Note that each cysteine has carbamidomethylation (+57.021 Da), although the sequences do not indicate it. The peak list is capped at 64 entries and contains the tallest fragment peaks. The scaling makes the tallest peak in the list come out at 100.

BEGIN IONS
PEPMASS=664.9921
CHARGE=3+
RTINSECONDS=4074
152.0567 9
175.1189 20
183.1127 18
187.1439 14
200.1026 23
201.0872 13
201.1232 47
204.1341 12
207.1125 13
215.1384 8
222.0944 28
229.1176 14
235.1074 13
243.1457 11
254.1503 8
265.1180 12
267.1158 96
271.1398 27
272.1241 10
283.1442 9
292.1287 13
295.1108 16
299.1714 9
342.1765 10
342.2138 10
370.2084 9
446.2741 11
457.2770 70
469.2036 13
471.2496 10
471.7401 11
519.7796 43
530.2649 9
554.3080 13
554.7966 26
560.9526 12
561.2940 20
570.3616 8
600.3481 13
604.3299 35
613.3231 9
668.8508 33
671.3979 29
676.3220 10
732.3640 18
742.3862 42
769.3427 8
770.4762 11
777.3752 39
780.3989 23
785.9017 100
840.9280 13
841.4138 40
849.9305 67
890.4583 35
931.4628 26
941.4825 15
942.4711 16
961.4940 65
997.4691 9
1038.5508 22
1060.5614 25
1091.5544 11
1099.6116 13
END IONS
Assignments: 175.1189 -> y1 +R | 554.3080 -> y5 | 342.1765 -> y6^2+ +E | 780.3989 -> y7 +P | 554.7966 -> y10^2+ +TAR | 604.3299 -> y11^2+ +V | 668.8508 -> y12^2+ +E | 742.3862 -> y13^2+ +F | 785.9017 -> y14^2+ +S | 849.9305 -> y15^2+ +Q | 931.4628 -> y16^2+ +Y | 295.1108 -> b2 +MY | 1091.5544 -> y10-NH3 | 840.9280 -> y15-H2O^2+ | 841.4138 -> y15-NH3^2+ | 267.1158 -> a2 | 183.1127 -> internal VT-H2O | 201.1232 -> internal VT | 207.1125 -> internal SF-CO | 235.1074 -> internal SF | 292.1287 -> internal YQ
ID: MYQSFEVTARPEQGPPR
Certainty: 99%
Theoretical neutral mass: 1991.9523 Da | Mass error: +1.1 ppm | Matched intensity: 47% | Backbone bonds with an ion: 11 of 16 | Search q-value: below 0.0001 | Measured neutral mass: 1991.954 Da | Order taken from the database: T8-R10, Q13-P16
Probably co-isolated: EVSGGGAVTLPGVGK, charge 2, m/z 664.36; its peaks: 204.1341 -> y2 | 229.1176 -> b2 | 457.2770 -> y5 | 570.3616 -> y6 | 770.4762 -> y8 | 1099.6116 -> y13

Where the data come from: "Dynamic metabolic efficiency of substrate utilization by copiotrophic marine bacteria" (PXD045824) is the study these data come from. Organisms in this study: Alteromonas macleodii and Ruegeria pomeroyi DSS-3. Conditions of this sample: strain: DSS-3; material: cells; medium: glucose + acetate. The sample was digested using trypsin. Note that the instrument was Orbitrap Fusion.